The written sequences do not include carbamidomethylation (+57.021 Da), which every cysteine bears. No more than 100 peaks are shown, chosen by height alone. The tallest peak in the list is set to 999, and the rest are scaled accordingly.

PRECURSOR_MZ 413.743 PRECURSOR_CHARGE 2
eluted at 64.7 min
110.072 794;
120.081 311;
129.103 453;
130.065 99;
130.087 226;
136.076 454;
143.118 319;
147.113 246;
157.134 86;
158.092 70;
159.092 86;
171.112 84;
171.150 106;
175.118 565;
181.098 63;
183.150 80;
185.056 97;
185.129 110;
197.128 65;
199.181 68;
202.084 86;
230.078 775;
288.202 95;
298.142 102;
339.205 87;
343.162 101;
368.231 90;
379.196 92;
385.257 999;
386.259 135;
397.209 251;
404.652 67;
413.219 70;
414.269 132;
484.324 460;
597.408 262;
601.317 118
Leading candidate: DNLVPIR [50%]; DNLVPLR [50%]
Leucine and isoleucine cannot be told apart here.
Fragment assignments under the best match:
* 158.092 = y1-NH3
* 175.118 = y1
* 197.128 = internal VP
* 202.084 = a2
* 230.078 = b2
* 288.202 = y2
* 343.162 = b3
* 368.231 = y3-NH3
* 385.257 = y3
* 386.259 = y3 isotope
* 484.324 = y4
* 597.408 = y5

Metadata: Protease used: trypsin. Which instrument? Q Exactive.